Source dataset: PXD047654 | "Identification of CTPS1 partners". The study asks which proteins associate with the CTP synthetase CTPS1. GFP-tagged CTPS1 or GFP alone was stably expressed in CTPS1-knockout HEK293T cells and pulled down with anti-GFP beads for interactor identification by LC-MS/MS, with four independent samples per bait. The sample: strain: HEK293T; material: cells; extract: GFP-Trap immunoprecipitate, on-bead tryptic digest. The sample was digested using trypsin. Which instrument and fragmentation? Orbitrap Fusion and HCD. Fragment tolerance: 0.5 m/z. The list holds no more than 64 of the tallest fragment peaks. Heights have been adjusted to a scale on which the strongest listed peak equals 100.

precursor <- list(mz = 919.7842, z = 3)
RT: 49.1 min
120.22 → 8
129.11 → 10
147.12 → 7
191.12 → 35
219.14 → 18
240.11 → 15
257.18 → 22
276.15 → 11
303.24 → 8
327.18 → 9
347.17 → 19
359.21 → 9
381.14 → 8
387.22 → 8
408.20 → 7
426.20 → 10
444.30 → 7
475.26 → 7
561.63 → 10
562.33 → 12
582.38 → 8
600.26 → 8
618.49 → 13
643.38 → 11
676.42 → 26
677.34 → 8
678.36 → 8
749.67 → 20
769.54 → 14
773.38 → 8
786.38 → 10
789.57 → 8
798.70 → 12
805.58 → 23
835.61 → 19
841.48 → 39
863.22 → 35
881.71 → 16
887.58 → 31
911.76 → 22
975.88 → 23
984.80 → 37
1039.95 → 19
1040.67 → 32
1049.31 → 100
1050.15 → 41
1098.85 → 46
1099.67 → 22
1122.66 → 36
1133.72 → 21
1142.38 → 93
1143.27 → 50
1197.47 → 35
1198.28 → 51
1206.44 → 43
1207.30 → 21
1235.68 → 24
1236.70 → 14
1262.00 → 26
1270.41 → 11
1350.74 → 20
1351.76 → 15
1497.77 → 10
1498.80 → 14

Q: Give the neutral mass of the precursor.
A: Computed: 2756.331 Da. Method: (m/z − 1.00728) × 3.

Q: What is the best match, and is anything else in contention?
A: AFQQSVEQDNLFDISTEEGSTKRK
Posterior probability: 0.99
Could also be: none

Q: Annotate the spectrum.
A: y1+ (147.12) | y2+ (303.24) | y6+ (676.42) | y7+ (805.58) | y10+ (1122.66) | y11+ (1235.68) | y11++ (618.49) | y12+ (1350.74) | y13+ (1497.77) | y13++ (749.67) | y15++ (863.22) | y17++ (984.80) | y18++ (1049.31) | y19++ (1098.85) | y20++ (1142.38) | y21++ (1206.44) | y22++ (1270.41) | b2+ (219.14) | b3+ (347.17) | b4+ (475.26) | b5+ (562.33) | y1-H2O+ (129.11) | b6-H2O+ (643.38) | b7-NH3+ (773.38) | a2+ (191.12) | Imm-F (120.22) | y6+ M+1 (677.34) | y11+ M+1 (1236.70) | y12+ M+1 (1351.76)